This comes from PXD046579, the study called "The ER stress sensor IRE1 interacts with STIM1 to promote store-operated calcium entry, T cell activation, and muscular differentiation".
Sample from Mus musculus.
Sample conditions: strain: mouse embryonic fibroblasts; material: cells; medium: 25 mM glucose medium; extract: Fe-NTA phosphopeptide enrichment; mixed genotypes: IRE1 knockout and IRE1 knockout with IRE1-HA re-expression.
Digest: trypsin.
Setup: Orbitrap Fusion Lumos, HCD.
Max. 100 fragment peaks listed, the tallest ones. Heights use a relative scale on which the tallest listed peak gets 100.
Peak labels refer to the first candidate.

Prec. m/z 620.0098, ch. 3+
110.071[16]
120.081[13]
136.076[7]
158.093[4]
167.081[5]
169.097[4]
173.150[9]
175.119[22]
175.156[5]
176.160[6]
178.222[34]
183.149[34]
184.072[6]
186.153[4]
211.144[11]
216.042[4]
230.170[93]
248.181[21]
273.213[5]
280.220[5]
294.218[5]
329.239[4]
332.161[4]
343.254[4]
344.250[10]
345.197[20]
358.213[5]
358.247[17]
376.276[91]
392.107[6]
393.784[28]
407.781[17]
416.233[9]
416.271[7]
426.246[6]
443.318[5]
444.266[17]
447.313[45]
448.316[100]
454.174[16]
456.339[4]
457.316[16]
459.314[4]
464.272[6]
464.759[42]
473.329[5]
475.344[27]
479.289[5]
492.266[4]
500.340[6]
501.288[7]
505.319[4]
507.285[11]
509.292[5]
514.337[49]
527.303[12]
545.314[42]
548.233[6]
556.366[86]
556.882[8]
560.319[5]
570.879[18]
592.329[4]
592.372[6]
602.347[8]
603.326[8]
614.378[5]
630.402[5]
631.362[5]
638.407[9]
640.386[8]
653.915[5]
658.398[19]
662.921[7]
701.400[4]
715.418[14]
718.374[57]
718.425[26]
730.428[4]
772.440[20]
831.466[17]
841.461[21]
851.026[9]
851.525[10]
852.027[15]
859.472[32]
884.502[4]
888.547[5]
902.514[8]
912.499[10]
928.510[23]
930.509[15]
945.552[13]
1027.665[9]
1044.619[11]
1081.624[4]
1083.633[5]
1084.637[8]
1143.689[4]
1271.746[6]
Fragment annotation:
y1 +K(+229.16)	376.276
y2 +V	475.344
y3 +Y(+79.97)	718.374
y4 +I	831.466
y4(2+)	416.233
y5 +P	928.510
y5(2+)	464.759
b1 +(+229.16)-D	345.197
b2 +V	444.266
b3 +T	545.314
b4 +I	658.398
b5 +G	715.418
b6 +G	772.440
b7 +S	859.472
b8 +A	930.509
b3-H2O	527.303
b4-H2O	640.386
b7-H2O	841.461
b8-H2O	912.499
a2	416.271
a4	630.402
a8	902.514
internal PIY(+79.97)	454.174
Imm-Y	136.076
Imm-Y(ph)	216.042
whole tag	230.170
Candidate peptides:
* (+229.16)-DVTIGGSAPIY(+79.97)VK(+229.16) - confident, 99%
Modified residues: a TMT 6/10/11-plex tag on the N-terminus, phosphorylation on Y11 and a TMT 6/10/11-plex tag on K13
Matched intensity: 41%
Bonds covered: 12 of 12
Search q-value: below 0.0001
Protein match: Partitioning defective 3 homolog (Pard3, Q99NH2)
Protein's organism: Mus musculus
Residues the ladder does not order: none